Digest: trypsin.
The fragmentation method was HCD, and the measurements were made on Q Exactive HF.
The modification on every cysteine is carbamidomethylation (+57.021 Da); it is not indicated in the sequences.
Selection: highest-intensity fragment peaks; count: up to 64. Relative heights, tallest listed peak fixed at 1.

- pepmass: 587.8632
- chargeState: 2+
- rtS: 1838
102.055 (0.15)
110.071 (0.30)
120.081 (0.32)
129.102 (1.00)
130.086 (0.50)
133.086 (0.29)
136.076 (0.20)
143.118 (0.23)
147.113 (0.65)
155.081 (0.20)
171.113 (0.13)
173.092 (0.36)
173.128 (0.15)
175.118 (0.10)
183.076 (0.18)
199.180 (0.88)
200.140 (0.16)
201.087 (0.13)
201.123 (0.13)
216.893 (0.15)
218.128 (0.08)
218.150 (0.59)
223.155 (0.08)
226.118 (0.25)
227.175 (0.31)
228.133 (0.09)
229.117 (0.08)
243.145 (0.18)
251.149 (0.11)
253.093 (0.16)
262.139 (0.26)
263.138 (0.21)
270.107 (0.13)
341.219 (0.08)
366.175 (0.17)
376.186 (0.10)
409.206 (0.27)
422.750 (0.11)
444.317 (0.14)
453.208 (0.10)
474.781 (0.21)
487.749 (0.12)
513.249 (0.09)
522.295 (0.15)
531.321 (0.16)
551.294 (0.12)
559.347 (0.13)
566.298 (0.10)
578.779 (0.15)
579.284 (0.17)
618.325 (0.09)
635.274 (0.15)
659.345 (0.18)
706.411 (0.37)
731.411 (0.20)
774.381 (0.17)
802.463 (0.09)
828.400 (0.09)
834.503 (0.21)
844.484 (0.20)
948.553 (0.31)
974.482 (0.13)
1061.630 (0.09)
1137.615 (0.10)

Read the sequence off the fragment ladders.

Precursor m/z 587.8632, charge 2+, neutral mass 1173.712 Da.

y ladder, read from the C-terminal end, beginning with water plus a proton (19.018):
y1 147.113: +128.095 = K
y2 218.150: +71.037 = A
y4 444.317: +226.167 = a gap consistent with L/I + L/I
y5 559.347: +115.030 = D
y6 706.411: +147.064 = F
y7 834.503: +128.092 = K
y8 948.553: +114.050 = N
y9 1061.630: +113.077 = L/I
From the last y ion to the intact peptide (MH+): 113.09 = L/I

b series, read from the N-terminus, beginning at a proton (1.007):
b2 227.175: +226.168 = a gap consistent with L/I + L/I
b3 341.219: +114.044 = N
b(n) 731.411: +390.192 = a stretch of undetermined residues
b(n) 844.484: +113.073 = L/I
How far from the last b ion to MH+ minus water? 312.22 = a stretch of undetermined residues

Across the two ladders, b 844.484 to the complement of y 218.150: 113.09 = L/I

Match: ILNKFDLIAK, calculated mass 1173.712 Da. The masses do not tell L from I, so that choice is not read from the ladders.

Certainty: 99%
Assignments: 129.102 = y(1)-H2O; 199.180 = a(2); 147.113 = y(1); 218.150 = y(2); 130.086 = y(1)-NH3; 706.411 = y(6); 120.081 = imm. F; 948.553 = y(8); 227.175 = b(2); 474.781 = y(8)²⁺; 834.503 = y(7); 844.484 = b(7); 731.411 = b(6); 243.145 = int. NK; 200.140 = y(2)-H2O; 531.321 = y(9)²⁺; 444.317 = y(4); 201.123 = y(2)-NH3; 559.347 = y(5); 422.750 = b(7)²⁺; 376.186 = int. FDL; 1061.630 = y(9); 228.133 = int. LN; 341.219 = b(3); 229.117 = int. DL